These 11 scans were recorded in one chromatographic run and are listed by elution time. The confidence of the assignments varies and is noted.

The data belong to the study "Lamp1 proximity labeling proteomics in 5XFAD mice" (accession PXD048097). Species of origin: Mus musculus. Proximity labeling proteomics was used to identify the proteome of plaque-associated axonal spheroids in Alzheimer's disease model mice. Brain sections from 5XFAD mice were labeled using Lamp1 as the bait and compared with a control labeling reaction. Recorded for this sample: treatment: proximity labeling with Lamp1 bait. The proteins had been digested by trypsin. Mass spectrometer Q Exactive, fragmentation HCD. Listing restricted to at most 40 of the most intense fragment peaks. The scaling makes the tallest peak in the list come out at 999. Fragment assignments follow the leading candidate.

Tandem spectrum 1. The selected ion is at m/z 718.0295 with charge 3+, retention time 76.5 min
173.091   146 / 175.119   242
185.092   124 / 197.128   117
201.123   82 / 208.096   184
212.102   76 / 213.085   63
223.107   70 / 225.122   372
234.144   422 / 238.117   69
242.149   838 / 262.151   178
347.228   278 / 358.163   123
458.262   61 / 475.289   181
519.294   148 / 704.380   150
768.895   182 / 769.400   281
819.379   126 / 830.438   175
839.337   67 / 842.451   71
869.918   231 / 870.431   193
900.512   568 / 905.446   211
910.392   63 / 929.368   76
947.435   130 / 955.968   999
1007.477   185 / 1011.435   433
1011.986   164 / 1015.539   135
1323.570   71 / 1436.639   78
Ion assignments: 234.144 (y2 +SK), 347.228 (y3 +L), 475.289 (y4 +Q), 900.512 (y8), 1015.539 (y9 +D), 704.380 (y12(2+) +SYK[+14.0157]), 768.895 (y13(2+) +E), 869.918 (y15(2+) +SD), 905.446 (y16(2+) +A), 955.968 (y17(2+) +T), 242.149 (b2 +LQ), 458.262 (y4-NH3), 225.122 (b2-NH3), 173.091 (int. TA), 185.092 (int. DP-CO), 201.123 (int. LS), 213.085 (int. DP), 769.400 (y13(2+)+i)
Putative IDs:
- LQTASDESYK[+14.0157]DPTNIQLSK (confidence 0.85)
- other (confidence 0.15)
Calculated monoisotopic mass: 2151.0695 Da; Precursor error: -1.3 ppm; Bonds covered: 10 of 18; Precursor neutral mass: 2151.067 Da; Order taken from the database: L1-Q2, S5-D6, S8-K10, P12-I15, S18-K19

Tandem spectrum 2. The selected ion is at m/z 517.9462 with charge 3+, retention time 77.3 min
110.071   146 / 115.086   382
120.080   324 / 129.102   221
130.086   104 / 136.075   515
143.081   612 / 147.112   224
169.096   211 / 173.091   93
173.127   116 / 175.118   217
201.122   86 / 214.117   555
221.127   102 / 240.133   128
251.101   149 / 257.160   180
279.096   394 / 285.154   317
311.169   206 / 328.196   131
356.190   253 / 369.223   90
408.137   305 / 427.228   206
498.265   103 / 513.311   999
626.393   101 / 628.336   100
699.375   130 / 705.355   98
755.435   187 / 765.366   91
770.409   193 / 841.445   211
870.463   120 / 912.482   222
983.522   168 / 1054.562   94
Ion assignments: 147.112 (y1 +K), 356.190 (b4), 427.228 (b5 +A), 129.102 (y1-H2O), 130.086 (y1-NH3), 498.265 (y4-NH3), 328.196 (a4), 110.071 (Imm-H)
Putative IDs:
- GLGQAEAAGGKPKH[+15.9949]SK (confidence 0.20)
- GLGQAEAAGGKP[+15.9949]KHSK (confidence 0.15)
- VIRKNDQETFSSK (confidence 0.05)
- other (confidence 0.60)
Precursor neutral mass: 1550.817 Da

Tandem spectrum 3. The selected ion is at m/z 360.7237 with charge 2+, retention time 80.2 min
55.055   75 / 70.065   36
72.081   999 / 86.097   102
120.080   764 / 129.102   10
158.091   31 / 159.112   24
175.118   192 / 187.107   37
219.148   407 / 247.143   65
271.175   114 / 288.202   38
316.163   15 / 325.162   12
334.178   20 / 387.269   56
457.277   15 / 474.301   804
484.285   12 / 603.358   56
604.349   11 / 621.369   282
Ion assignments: none made
Putative IDs: not identified
Precursor neutral mass: 719.433 Da

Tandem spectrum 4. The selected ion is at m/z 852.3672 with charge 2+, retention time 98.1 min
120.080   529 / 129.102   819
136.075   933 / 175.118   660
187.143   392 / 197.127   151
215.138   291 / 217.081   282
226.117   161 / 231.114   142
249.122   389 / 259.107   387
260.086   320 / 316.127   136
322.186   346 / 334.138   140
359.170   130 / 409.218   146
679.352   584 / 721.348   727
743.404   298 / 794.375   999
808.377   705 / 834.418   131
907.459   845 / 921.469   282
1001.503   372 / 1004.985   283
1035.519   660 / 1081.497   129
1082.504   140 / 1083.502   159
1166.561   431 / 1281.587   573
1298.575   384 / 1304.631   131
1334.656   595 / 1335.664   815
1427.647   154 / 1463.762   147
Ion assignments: 175.118 (y1 +R), 322.186 (y2 +F), 409.218 (y3 +S), 679.352 (y5 +NK[+27.9949]), 794.375 (y6 +D), 907.459 (y7 +I), 1035.519 (y8 +Q), 1166.561 (y9 +M), 1281.587 (y10 +D), 260.086 (b3 +DGS), 120.080 (Imm-F), 136.075 (Imm-Y)
Putative IDs:
- DGSYDMQIDNK[+27.9949]SFR (confidence 0.90)
Calculated monoisotopic mass: 1702.7257 Da; Precursor error: -3.4 ppm; Bonds covered: 10 of 13; Precursor neutral mass: 1702.720 Da; Order taken from the database: D1-S3, N10-K11

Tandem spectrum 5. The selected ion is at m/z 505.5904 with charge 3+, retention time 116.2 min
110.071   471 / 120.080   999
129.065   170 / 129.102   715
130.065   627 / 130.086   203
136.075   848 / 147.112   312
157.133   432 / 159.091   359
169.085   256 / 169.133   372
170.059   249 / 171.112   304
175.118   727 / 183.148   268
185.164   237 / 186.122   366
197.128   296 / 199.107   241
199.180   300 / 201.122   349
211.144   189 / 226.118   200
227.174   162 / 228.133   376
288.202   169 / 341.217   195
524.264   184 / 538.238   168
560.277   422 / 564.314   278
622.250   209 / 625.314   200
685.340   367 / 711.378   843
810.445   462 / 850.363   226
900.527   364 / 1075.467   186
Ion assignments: 147.112 (y1 +K), 850.363 (y9), 1075.467 (y12 +APG), 538.238 (y12(2+)), 228.133 (b2 +QV), 341.217 (b3 +L), 129.102 (y1-H2O), 130.086 (y1-NH3), 186.122 (y2-H2O), 685.340 (y15-NH3(2+))
Putative IDs:
- QVLVAPGN[+0.9840]AGTAC[+57.0215]AGK (confidence 0.45)
- other (confidence 0.55)
Precursor neutral mass: 1513.749 Da

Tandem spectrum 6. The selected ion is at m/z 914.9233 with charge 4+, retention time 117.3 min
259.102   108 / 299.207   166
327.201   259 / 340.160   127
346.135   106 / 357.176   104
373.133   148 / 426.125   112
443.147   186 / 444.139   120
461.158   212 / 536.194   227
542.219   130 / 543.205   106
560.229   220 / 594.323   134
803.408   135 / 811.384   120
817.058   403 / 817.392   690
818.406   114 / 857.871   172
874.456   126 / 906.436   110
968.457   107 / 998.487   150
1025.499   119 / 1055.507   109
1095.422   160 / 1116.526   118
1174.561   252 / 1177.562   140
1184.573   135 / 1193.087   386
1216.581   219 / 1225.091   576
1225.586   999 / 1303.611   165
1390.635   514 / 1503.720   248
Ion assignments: 594.323 (y5), 998.487 (y9), 1055.507 (y18(2+)), 1225.091 (y22(2+)), 817.058 (y22(3+)), 259.102 (b3 +SGN), 346.135 (b4 +S), 461.158 (b5 +D), 560.229 (b6 +V), 1095.422 (b10), 1193.087 (y22-CH4SO(2+)), 1216.581 (y22-NH3(2+)), 443.147 (b5-H2O), 444.139 (b5-NH3), 542.219 (b6-H2O), 543.205 (b6-NH3), 340.160 (int. PGGQ), 357.176 (int. NEI), 373.133 (int. ENE), 536.194 (int. YENE), 817.392 (y22(3+)+i), 1225.586 (y22(2+)+i)
Putative IDs:
- SGNSDVYENEIPGGQYTNLHFQAHSM[+15.9949]GLGSK[+27.9949]FK (confidence 0.30)
- SGNSDVYENEIPGGQYTNLHFQAHSM[+15.9949]GLGS[+27.9949]KFK (confidence 0.10)
- other (confidence 0.60)
Too few site-determining ions to place the modification firmly.
Precursor neutral mass: 3655.664 Da

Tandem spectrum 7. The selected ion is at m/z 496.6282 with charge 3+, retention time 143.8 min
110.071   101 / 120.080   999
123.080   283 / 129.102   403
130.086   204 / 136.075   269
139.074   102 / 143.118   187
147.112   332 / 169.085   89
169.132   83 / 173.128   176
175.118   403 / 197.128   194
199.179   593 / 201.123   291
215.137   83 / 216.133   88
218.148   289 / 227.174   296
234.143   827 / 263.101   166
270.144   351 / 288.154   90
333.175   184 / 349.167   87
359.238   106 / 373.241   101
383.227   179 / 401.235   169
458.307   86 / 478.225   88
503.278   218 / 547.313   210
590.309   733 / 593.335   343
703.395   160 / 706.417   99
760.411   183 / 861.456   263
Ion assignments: 147.112 (y1 +K), 218.148 (y2 +A), 333.175 (y3 +D), 503.278 (y5 +GL), 590.309 (y6 +S), 703.395 (y7 +L), 760.411 (y8 +G), 861.456 (y9 +T), 227.174 (b2 +II), 401.235 (b4 +SS), 129.102 (y1-H2O), 130.086 (y1-NH3), 201.123 (y2-NH3), 383.227 (b4-H2O), 199.179 (a2), 373.241 (a4), 197.128 (int. IT-H2O), 215.137 (int. IT), 270.144 (int. ISS-H2O), 288.154 (int. ISS)
Putative IDs:
- IISSLITGLSGLDAK (confidence 0.99)
Calculated monoisotopic mass: 1486.8607 Da; Precursor error: +1.4 ppm; Bonds covered: 10 of 14; Precursor neutral mass: 1486.863 Da; Order taken from the database: G11-L12

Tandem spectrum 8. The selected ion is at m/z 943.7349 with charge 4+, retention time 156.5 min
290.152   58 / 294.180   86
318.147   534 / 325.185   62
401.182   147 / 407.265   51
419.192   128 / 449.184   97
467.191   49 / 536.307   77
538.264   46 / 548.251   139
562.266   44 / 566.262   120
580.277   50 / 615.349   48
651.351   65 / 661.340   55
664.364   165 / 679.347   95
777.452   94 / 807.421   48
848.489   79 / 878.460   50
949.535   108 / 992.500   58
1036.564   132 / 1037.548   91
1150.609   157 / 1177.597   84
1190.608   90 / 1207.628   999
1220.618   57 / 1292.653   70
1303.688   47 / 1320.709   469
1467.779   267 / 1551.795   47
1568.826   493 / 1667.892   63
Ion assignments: 807.421 (y7), 878.460 (y8 +A), 992.500 (y9 +N), 1220.618 (y11 +DL), 1292.653 (b11)
Putative IDs:
- LVQFQAPHLEEPHLGLESGVGGGVVDLNAFDSTLPK with an M+1 precursor (confidence 0.25)
- LVQ[+0.9840]FQAPHLEEPHLGLESGVGGGVVDLNAFDSTLPK (confidence 0.10)
- LVQFQ[+0.9840]APHLEEPHLGLESGVGGGVVDLNAFDSTLPK (confidence 0.10)
- other (confidence 0.55)
Precursor neutral mass: 3770.910 Da (M+1 peak)

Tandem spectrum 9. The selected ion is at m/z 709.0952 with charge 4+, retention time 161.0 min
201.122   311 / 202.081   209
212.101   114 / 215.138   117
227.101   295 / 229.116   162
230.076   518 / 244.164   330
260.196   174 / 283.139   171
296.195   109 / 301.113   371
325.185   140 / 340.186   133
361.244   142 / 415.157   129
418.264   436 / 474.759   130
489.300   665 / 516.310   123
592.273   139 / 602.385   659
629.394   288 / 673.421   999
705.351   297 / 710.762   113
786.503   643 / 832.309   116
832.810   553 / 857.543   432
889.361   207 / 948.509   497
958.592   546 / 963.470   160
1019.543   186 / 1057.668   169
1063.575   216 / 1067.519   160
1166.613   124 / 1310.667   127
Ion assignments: 260.196 (y2 +LK), 361.244 (y3 +T), 418.264 (y4 +G), 489.300 (y5 +A), 602.385 (y6 +I), 673.421 (y7 +A), 786.503 (y8 +L), 857.543 (y9 +A), 958.592 (y10 +T), 1057.668 (y11 +V), 230.076 (b2 +ND), 301.113 (b3 +A), 415.157 (b4 +N), 832.309 (b15(2+)), 201.122 (y4-NH3(2+)), 202.081 (a2), 212.101 (int. NP), 215.138 (int. TL), 227.101 (int. PE), 283.139 (int. ANP)
Putative IDs:
- NDANPETHAFVTSPEIVTALAIAGTLK and an iron(III) ion in place of three protons (+52.911 Da), position not fixed by the fragments (confidence 0.90)
Precursor neutral mass: 2832.352 Da

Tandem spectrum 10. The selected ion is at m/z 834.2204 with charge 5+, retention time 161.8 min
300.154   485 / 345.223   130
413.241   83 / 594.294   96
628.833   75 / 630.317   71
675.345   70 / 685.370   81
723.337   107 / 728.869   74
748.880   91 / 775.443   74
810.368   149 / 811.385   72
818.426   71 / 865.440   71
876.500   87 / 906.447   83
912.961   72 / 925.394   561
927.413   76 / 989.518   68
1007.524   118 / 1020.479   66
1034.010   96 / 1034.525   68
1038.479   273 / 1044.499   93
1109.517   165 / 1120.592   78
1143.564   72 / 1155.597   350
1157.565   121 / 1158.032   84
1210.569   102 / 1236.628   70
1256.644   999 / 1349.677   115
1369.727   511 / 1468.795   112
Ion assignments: 594.294 (y5), 723.337 (y6 +E), 810.368 (y7 +S), 925.394 (y8 +N[+0.9840]), 1038.479 (y9 +L), 1109.517 (y10 +A), 1210.569 (y11 +T), 775.443 (b8), 876.500 (b9 +T), 1007.524 (b10 +M), 1349.677 (b13 +LDN), 675.345 (b13(2+)), 748.880 (b14(2+) +F), 1020.479 (y9-H2O), 989.518 (b10-H2O), 300.154 (int. ALN[+0.9840])
Putative IDs:
- AALPSHVVTMLDNFPTNLHPMSQLSAAITALN[+0.9840]SESNFAR (confidence 0.90)
Calculated monoisotopic mass: 4166.0565 Da; Precursor error: +2.2 ppm; Bonds covered: 12 of 38; Precursor neutral mass: 4166.066 Da; Order taken from the database: A1-V8, L11-N13, P15-I28, S35-R39

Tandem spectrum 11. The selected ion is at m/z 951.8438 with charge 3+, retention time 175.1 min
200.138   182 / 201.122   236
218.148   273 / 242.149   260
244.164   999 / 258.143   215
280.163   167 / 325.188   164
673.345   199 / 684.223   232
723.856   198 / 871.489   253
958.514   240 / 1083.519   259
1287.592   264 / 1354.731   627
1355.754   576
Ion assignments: 244.164 (y2 +PK), 871.489 (y8), 958.514 (y9 +S), 201.122 (b2 +SL), 258.143 (b3 +G), 1287.592 (b11)
Putative IDs:
- SLGLTGYDFFWIVPSLVSGNTELIPK (confidence 0.90)
Calculated monoisotopic mass: 2852.5000 Da; Precursor error: +3.3 ppm; Bonds covered: 6 of 25; Precursor neutral mass: 2852.510 Da; Order taken from the database: S1-L2, L4-W11, I12-V17, G19-I24, P25-K26